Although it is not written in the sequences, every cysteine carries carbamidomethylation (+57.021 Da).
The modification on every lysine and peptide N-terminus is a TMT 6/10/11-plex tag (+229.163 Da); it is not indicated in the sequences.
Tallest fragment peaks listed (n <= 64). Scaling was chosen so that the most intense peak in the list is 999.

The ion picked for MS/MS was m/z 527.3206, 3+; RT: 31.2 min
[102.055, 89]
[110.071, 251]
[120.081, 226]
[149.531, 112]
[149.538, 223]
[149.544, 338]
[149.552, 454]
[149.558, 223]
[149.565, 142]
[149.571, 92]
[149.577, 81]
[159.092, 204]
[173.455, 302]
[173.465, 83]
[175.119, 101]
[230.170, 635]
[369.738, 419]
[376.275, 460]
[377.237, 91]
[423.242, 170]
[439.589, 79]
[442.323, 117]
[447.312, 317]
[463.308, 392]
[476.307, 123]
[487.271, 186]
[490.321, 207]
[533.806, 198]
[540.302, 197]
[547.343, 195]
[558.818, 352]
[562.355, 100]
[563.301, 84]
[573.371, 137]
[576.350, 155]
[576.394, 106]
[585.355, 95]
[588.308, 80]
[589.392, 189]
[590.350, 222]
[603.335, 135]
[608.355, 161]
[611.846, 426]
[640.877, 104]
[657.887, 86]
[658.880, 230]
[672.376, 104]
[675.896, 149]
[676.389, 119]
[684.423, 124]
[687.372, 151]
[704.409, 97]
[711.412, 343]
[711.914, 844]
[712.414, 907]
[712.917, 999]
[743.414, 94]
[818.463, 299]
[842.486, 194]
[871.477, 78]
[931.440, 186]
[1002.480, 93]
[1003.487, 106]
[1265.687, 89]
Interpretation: unidentified
Precursor neutral mass: 1578.940 Da

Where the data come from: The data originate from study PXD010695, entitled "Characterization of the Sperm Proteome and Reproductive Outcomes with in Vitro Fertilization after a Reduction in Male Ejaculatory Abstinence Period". Sampled organism(s): Homo sapiens. The proteins were cleaved with trypsin. Instrument: Orbitrap Fusion (fragmentation by HCD).